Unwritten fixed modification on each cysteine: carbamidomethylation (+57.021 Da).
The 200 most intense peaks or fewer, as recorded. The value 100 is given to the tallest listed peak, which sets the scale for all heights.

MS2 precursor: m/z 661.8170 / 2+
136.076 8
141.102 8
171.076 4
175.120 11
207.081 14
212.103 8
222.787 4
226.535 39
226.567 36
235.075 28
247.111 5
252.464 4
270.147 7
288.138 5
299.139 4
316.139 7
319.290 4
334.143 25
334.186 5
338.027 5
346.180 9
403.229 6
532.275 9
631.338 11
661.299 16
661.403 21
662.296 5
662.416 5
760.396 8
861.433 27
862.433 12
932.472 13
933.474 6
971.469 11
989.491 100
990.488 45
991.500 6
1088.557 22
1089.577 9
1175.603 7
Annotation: y1 (175.120), y3 (403.229), y4 (532.275), y5 (631.338), y6 (760.396), y7 (861.433), y8 (932.472), y9 (989.491), y10 (1088.557), y11 (1175.603), b2 (235.075), b3 (334.143), y9-H2O (971.469), b2-CH4SO (171.076), b3-CH4SO (270.147), b3-H2O (316.139), a2 (207.081), y7 13C (862.433), y8 13C (933.474), y9 13C (990.488), y9 13C2 (991.500)
Likeliest peptide: M(ox)SVGATEVEVER (prob. 99%)
Monoisotopic mass: 1321.6184 Da
Precursor error: +0.8 ppm
Matched intensity: 65%
Residues the ladder does not order: V10-E11

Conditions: Species: Fomitopsis pinicola. Digestion protease: trypsin. The instrument in this experiment was Orbitrap Exploris 480.